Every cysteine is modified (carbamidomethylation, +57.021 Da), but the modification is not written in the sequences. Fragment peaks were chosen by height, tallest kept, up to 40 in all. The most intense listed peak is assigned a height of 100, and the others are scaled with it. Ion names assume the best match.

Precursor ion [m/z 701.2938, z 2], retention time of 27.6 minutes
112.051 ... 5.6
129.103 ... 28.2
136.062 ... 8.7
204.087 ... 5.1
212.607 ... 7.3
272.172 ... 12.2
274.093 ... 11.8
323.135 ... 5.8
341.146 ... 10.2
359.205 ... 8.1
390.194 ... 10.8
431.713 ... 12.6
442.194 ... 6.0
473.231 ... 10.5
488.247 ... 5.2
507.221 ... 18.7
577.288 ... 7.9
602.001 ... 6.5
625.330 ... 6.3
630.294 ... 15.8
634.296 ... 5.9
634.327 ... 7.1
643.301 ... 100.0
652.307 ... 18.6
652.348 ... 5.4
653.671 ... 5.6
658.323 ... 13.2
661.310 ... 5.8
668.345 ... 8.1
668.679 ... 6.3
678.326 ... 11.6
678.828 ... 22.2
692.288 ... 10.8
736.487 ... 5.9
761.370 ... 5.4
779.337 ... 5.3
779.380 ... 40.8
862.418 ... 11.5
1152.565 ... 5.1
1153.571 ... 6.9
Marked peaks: 272.172 -> y_2 | 323.135 -> b_4-H2O | 341.146 -> b_4 | 359.205 -> y_3 | 390.194 -> y_7^2 | 431.713 -> y_8-H3PO4^2 | 442.194 -> b_5 | 488.247 -> y_4 | 652.307 -> precursor-H3PO4^2 | 692.288 -> precursor-H2O^2 | 761.370 -> y_7-H2O | 779.380 -> y_7 | 862.418 -> y_8-H3PO4
Candidate sequences:
1) [Gln->pyro-Glu]-QASATT[Phospho]PGHESPR, near certain
Calculated mass: 1400.5722 Da
Mass error: +0.6 ppm
Explained intensity: 31%
Bonds covered: 6 of 12
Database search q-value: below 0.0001
From protein: Protein bassoon (BSN, Q9UPA5)
Position in protein: 98-110
Precursor neutral mass: 1400.573 Da

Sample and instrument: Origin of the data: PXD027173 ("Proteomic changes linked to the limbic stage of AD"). Origin (species): Homo sapiens. Recorded for this sample: material: brain tissue, entorhinal cortex; clinical group: Alzheimer's disease (Braak stage III-IV); extract: Fe(III)-IMAC phosphopeptide enrichment. Proteins were digested with trypsin. Tandem mass spectra were obtained on Q Exactive HF by means of HCD fragmentation.